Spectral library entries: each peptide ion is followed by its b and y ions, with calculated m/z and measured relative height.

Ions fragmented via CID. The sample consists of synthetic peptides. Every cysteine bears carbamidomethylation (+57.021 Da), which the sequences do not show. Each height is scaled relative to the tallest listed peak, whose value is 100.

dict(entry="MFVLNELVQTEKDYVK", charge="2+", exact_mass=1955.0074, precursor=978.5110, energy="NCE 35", moz=[279.116, 378.185, 409.245, 491.269, 524.271, 555.295, 605.312, 611.838, 652.366, 676.359, 716.879, 733.380, 734.354, 774.392, 781.409, 789.922, 839.457, 847.438, 855.924, 882.457, 905.458, 946.507, 1010.515, 1074.565, 1109.584, 1175.613, 1222.668, 1304.656, 1351.710, 1432.750, 1465.753, 1547.777, 1578.837, 1677.906, 1710.841, 1809.909, 1824.974], ab=[7, 28, 23, 6, 27, 2, 7, 3, 36, 3, 10, 27, 28, 24, 30, 64, 66, 32, 3, 63, 3, 24, 58, 15, 100, 6, 71, 6, 41, 9, 62, 37, 24, 6, 20, 21, 1], ion=["b2", "b3", "y3", "b4", "y4", "y9 2+", "b5", "y10 2+", "y5", "y11 2+", "b12 2+", "y12 2+", "b6", "b13 2+", "y6", "y13 2+", "y14 2+", "b7", "b14 2+", "y7", "b15 2+", "b8", "y8", "b9", "y9", "b10", "y10", "b11", "y11", "b12", "y12", "b13", "y13", "y14", "b14", "b15", "y15"])

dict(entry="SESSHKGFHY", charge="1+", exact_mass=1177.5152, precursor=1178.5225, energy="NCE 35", moz=[466.208, 523.230, 528.205, 651.325, 656.300, 713.321, 788.384, 860.390, 875.416, 962.448, 997.449, 1091.490], ab=[1, 4, 8, 24, 38, 9, 13, 56, 8, 35, 100, 2], ion=["y3", "y4", "b5", "y5", "b6", "b7", "y6", "b8", "y7", "y8", "b9", "y9"])

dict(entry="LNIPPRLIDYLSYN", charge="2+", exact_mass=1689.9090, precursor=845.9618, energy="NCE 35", moz=[296.124, 341.218, 383.156, 438.271, 459.300, 496.240, 535.324, 578.803, 598.345, 627.330, 654.887, 659.304, 675.856, 691.425, 698.403, 732.398, 774.330, 779.935, 789.420, 804.509, 887.415, 917.593, 1000.499, 1032.620, 1156.600, 1195.683, 1253.652, 1308.767, 1350.705, 1395.799, 1463.789, 1558.863, 1577.832], ab=[15, 7, 15, 1, 2, 14, 1, 2, 11, 1, 13, 12, 100, 4, 35, 23, 11, 73, 4, 7, 2, 28, 1, 23, 1, 33, 5, 80, 46, 35, 1, 3, 1], ion=["y2", "b3", "y3", "b4", "b8 2+", "y4", "b5", "y9 2+", "b10 2+", "y10 2+", "b11 2+", "y5", "y11 2+", "b6", "b12 2+", "y12 2+", "y6", "b13 2+", "y13 2+", "b7", "y7", "b8", "y8", "b9", "y9", "b10", "y10", "b11", "y11", "b12", "y12", "b13", "y13"])

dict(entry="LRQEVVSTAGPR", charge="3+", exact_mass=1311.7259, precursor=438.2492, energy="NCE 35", moz=[165.100, 175.119, 251.143, 264.150, 270.192, 272.172, 294.659, 313.685, 329.193, 344.193, 363.219, 398.251, 400.230, 406.735, 457.259, 458.248, 492.777, 501.278, 521.288, 522.278, 527.294, 588.310, 600.328, 626.362, 687.378, 725.430, 786.447, 812.462, 913.510, 915.489, 1041.569], ab=[1, 6, 23, 3, 5, 6, 21, 19, 57, 9, 64, 10, 52, 100, 52, 6, 68, 52, 8, 4, 11, 34, 14, 23, 7, 17, 1, 8, 1, 1, 1], ion=["y3 2+", "y1", "y5 2+", "b4 2+", "b2", "y2", "y6 2+", "b5 2+", "y3", "y7 2+", "b6 2+", "b3", "y4", "b7 2+", "b8 2+", "y9 2+", "b9 2+", "y5", "b10 2+", "y10 2+", "b4", "y6", "y11 2+", "b5", "y7", "b6", "y8", "b7", "b8", "y9", "b10"])

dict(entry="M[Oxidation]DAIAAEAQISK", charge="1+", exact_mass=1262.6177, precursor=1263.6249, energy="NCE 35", moz=[447.191, 475.287, 518.228, 546.325, 589.265, 675.367, 718.308, 746.404, 789.345, 817.441, 917.403, 930.525, 1001.563, 1030.487, 1116.589, 1117.519], ab=[3, 8, 3, 28, 5, 17, 14, 23, 16, 28, 39, 10, 100, 47, 3, 12], ion=["b4", "y4", "b5", "y5", "b6", "y6", "b7", "y7", "b8", "y8", "b9", "y9", "y10", "b10", "y11", "b11"])

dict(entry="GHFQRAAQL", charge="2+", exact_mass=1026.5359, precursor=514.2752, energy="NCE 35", moz=[195.088, 260.160, 279.672, 331.198, 342.156, 349.180, 384.699, 402.235, 417.235, 448.728, 470.215, 485.764, 558.336, 626.316, 686.394, 697.353, 768.390, 833.463, 896.449], ab=[29, 6, 1, 2, 15, 1, 7, 1, 1, 100, 4, 5, 9, 4, 20, 7, 23, 51, 1], ion=["b2", "y2", "y5 2+", "y3", "b3", "b6 2+", "b7 2+", "y4", "y7 2+", "b8 2+", "b4", "y8 2+", "y5", "b5", "y6", "b6", "b7", "y7", "b8"])

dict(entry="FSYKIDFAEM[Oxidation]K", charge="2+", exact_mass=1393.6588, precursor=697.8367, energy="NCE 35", moz=[235.108, 294.148, 320.179, 321.152, 398.171, 423.191, 435.207, 451.226, 486.745, 494.228, 499.255, 526.266, 551.266, 580.786, 624.302, 624.784, 639.350, 641.296, 754.377, 756.323, 869.407, 901.445, 972.483, 997.502, 1101.525, 1160.566, 1247.598, 1248.561], ab=[5, 24, 1, 1, 6, 5, 52, 1, 1, 15, 15, 15, 6, 56, 30, 30, 41, 75, 65, 74, 100, 11, 13, 28, 45, 9, 2, 13], ion=["b2", "y2", "b5 2+", "y5 2+", "b3", "y3", "y7 2+", "b7 2+", "b8 2+", "y4", "y8 2+", "b4", "b9 2+", "y9 2+", "y10 2+", "b10 2+", "b5", "y5", "b6", "y6", "y7", "b7", "b8", "y8", "b9", "y9", "y10", "b10"])

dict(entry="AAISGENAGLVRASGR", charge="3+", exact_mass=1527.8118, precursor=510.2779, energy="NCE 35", moz=[175.119, 256.166, 273.659, 319.172, 323.193, 343.198, 379.735, 390.210, 400.219, 408.246, 443.764, 500.786, 529.262, 546.311, 565.307, 570.312, 593.818, 605.831, 637.334, 643.305, 645.379, 649.347, 693.876, 714.342, 729.395, 771.363, 815.485, 884.447, 983.516], ab=[1, 6, 1, 1, 1, 6, 2, 1, 1, 2, 1, 7, 1, 1, 8, 1, 46, 1, 100, 1, 1, 1, 35, 1, 1, 1, 1, 1, 1], ion=["y1", "b3", "y5 2+", "y3", "y6 2+", "b4", "y7 2+", "y4", "b5", "y8 2+", "y9 2+", "y10 2+", "b6", "y5", "y11 2+", "b12 2+", "y12 2+", "b13 2+", "y13 2+", "b7", "y6", "b14 2+", "y14 2+", "b8", "y15 2+", "b9", "y8", "b10", "b11"])

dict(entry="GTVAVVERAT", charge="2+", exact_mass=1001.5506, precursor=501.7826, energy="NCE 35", moz=[159.076, 191.103, 258.145, 288.161, 329.182, 337.695, 347.204, 373.214, 406.735, 422.748, 428.250, 442.253, 473.272, 476.246, 527.319, 575.315, 656.361, 674.383, 745.420, 812.462, 844.489, 883.500], ab=[1, 10, 6, 1, 22, 1, 26, 1, 53, 15, 99, 97, 3, 49, 21, 100, 18, 44, 25, 42, 3, 89], ion=["b2", "y2", "b3", "y5 2+", "b4", "y6 2+", "y3", "y7 2+", "b8 2+", "y8 2+", "b5", "b9 2+", "y9 2+", "y4", "b6", "y5", "b7", "y6", "y7", "b8", "y8", "b9"])

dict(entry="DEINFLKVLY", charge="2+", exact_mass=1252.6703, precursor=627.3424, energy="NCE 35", moz=[182.081, 245.077, 295.165, 318.210, 358.161, 394.234, 448.766, 472.204, 480.263, 505.308, 522.329, 536.805, 569.829, 619.272, 635.413, 732.356, 782.481, 860.451, 896.524, 959.520, 1009.608, 1072.604, 1138.651], ab=[14, 13, 20, 1, 12, 8, 4, 14, 14, 21, 42, 68, 13, 58, 19, 18, 22, 13, 27, 61, 8, 100, 1], ion=["y1", "b2", "y2", "y5 2+", "b3", "y3", "y7 2+", "b4", "b8 2+", "y8 2+", "y4", "b9 2+", "y9 2+", "b5", "y5", "b6", "y6", "b7", "y7", "b8", "y8", "b9", "y9"])

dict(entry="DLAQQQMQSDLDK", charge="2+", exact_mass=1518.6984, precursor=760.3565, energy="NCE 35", moz=[229.118, 262.140, 300.155, 375.224, 428.214, 490.251, 546.753, 556.273, 577.283, 610.782, 646.301, 684.331, 702.843, 705.341, 815.372, 836.382, 943.430, 964.440, 1030.462, 1092.499, 1145.489, 1220.558, 1258.573, 1291.595, 1373.600], ab=[5, 8, 7, 8, 10, 16, 2, 13, 46, 40, 100, 19, 5, 29, 20, 40, 27, 36, 9, 52, 8, 12, 13, 7, 10], ion=["b2", "y2", "b3", "y3", "b4", "y4", "y9 2+", "b5", "y5", "y10 2+", "y11 2+", "b6", "y12 2+", "y6", "b7", "y7", "b8", "y8", "b9", "y9", "b10", "y10", "b11", "y11", "b12"])